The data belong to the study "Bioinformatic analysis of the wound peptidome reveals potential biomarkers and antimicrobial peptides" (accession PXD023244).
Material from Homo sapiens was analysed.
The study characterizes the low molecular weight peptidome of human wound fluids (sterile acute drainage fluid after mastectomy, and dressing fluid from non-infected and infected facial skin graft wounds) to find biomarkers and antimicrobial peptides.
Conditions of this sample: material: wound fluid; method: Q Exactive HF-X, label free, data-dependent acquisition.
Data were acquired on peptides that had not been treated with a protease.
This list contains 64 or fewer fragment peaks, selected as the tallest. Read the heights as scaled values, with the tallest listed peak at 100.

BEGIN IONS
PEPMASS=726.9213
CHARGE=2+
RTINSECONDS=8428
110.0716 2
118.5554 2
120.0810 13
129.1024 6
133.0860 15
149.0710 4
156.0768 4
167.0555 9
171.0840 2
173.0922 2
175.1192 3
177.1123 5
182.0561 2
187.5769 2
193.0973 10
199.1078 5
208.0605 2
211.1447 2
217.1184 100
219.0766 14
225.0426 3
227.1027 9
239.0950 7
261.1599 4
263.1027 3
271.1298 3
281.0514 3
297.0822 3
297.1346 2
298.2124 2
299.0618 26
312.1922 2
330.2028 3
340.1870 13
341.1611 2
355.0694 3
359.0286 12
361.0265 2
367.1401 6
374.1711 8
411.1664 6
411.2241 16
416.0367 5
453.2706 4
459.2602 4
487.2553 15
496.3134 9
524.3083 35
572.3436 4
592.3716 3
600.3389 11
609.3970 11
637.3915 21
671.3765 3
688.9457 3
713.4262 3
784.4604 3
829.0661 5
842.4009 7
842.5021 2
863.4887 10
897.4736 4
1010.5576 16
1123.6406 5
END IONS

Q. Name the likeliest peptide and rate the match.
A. LPEIAIPEFIIPT
Probability correct: 0.99

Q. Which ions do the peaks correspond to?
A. 217.1184 [y2], 330.2028 [y3], 211.1447 [b2], 340.1870 [b3], 453.2706 [b4], 524.3083 [b5], 637.3915 [b6], 863.4887 [b8], 1010.5576 [b9], 1123.6406 [b10], 199.1078 [y2-H2O], 572.3436 [y5-H2O], 312.1922 [a3], 496.3134 [a5], 609.3970 [a6], 227.1027 [internal-PE], 261.1599 [internal-FI], 298.2124 [internal-IAI], 374.1711 [internal-PEF], 411.2241 [internal-PEIA], 487.2553 [internal-IPEF], 600.3389 [internal-PEFII], 120.0810 [immonium F]

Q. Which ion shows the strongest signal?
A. The peak at m/z 217.1184 is assigned to y2, which represents the last 2 residues (PT), charge 1+.

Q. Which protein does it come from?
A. Apolipoprotein B-100 (APOB, P04114), residues 2713 to 2725.